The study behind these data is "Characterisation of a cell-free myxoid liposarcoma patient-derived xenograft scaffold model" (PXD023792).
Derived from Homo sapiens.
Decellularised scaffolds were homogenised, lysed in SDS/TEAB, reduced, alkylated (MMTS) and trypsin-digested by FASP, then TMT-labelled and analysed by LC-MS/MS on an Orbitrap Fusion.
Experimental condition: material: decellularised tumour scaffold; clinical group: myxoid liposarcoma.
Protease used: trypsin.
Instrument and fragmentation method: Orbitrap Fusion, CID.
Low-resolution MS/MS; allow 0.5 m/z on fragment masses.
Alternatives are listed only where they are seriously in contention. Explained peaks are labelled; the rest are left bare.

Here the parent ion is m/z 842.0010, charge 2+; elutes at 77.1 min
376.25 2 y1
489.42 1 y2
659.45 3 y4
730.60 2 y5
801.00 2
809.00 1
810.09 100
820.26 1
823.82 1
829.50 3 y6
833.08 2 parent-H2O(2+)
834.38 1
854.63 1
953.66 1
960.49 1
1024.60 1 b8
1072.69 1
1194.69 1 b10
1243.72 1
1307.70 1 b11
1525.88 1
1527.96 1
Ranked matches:
* [+229.1629]-FSM[+15.9949]GSVVAGLLK[+229.1629] | fairly confident
Molecular formula: C71[13C]8H133N15[15N]2O20S; Error: +1.9 ppm; Matched intensity: 13%; Organism: Homo sapiens; Neutral mass: 1681.987 Da